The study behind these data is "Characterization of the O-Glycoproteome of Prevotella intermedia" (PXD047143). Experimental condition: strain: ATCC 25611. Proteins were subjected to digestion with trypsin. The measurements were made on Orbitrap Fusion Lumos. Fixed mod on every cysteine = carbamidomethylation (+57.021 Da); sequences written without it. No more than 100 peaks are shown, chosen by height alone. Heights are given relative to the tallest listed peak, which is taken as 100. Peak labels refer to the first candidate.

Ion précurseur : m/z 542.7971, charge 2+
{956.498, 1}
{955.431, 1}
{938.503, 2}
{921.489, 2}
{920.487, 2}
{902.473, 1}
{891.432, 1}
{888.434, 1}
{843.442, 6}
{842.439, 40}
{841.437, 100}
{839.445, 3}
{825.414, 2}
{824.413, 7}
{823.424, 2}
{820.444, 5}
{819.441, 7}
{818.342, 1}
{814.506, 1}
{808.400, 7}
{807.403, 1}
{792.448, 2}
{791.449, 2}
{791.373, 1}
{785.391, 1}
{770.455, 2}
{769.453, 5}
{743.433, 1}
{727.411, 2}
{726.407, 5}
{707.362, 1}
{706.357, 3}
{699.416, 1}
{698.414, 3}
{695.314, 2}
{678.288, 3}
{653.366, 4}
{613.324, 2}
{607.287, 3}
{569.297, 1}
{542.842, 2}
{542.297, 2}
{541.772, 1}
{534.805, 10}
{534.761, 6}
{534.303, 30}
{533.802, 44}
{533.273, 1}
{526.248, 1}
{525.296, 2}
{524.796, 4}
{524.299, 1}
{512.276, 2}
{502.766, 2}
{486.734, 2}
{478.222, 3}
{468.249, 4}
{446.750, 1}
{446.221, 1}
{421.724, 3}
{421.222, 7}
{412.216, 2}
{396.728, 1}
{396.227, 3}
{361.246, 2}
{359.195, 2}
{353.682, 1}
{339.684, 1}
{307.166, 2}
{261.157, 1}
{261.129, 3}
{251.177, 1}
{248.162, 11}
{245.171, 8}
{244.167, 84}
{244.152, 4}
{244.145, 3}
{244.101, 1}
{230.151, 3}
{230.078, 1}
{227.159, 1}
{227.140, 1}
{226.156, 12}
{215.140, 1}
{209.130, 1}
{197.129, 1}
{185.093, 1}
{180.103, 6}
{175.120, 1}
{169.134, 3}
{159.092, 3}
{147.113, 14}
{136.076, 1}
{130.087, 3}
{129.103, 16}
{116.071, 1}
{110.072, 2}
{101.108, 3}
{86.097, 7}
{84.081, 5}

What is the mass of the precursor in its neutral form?
1083.580 Da. Working: subtract the proton mass 1.00728 from the m/z, then multiply by 2.

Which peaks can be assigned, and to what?
147.113: y1
244.167: y2
359.195: y3
512.276: b4
613.324: b5
307.166: b5(2+)
726.407: b6
841.437: b7
421.222: b7(2+)
129.103: y1-H2O
130.087: y1-NH3
226.156: y2-H2O
227.140: y2-NH3
823.424: b7-H2O
824.413: b7-NH3
412.216: b7-H2O(2+)
920.487: b8-H2O
698.414: a6
533.802: precursor-H2O(2+)
197.129: internal TI-H2O
215.140: internal TI
84.081: immonium K-NH3
86.097: immonium L/I
101.108: immonium K
110.072: immonium H
227.159: y2-H2O+i
245.171: y2+i
421.724: b7(2+)+i
534.303: precursor-H2O(2+)+i
534.805: precursor-H2O(2+)+2i
699.416: a6+i
727.411: b6+i
825.414: b7-NH3+i
842.439: b7+i
843.442: b7+2i
921.489: b8-H2O+i

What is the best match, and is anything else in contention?
- RFAHTIDPK (confidence 99%)

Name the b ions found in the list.
b4, b5, b6 and b7.